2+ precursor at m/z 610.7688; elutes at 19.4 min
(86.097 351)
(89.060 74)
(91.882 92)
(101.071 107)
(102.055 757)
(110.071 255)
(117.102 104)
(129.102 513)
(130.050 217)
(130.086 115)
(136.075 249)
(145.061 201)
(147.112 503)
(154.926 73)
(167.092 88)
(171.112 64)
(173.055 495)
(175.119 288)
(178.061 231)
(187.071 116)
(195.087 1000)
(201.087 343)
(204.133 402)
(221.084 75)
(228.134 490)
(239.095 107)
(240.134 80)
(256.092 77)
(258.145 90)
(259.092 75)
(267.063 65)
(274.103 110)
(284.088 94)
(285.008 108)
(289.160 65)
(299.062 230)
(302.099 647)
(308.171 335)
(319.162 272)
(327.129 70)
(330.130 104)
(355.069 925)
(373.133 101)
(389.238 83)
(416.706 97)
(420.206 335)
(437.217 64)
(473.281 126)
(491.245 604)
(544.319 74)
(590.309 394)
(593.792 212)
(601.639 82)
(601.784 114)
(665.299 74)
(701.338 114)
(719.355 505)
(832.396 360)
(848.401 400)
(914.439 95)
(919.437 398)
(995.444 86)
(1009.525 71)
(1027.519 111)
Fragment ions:
  102.055 immonium E
  302.099 b3
  491.245 y5
  129.102 y1-H2O
  719.355 y7
  147.112 y1
  173.055 b2
  204.133 y2
  848.401 y8
  919.437 y9
  590.309 y6
  420.206 y4
  319.162 y3
  145.061 a2
  130.086 y1-NH3
  701.338 y7-H2O
  274.103 a3
  330.130 int(EAE)
  373.133 b4
  284.088 b3-H2O
Matches:
1) DGEAEEVATN[+0.9840]GK | high, 99%
Mods: deamidation on N10; Elemental formula: C48H77N13O24; Explained intensity: 47%; Measured neutral mass: 1219.523 Da

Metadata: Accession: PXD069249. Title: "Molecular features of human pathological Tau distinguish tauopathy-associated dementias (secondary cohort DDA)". Sample species: Homo sapiens. The sample: material: brain tissue, Brodmann area 39; extract: sarkosyl-insoluble fraction; clinical group: corticobasal degeneration. The protease here was trypsin. Peptides were fragmented with HCD and the spectra were recorded on Q Exactive HF.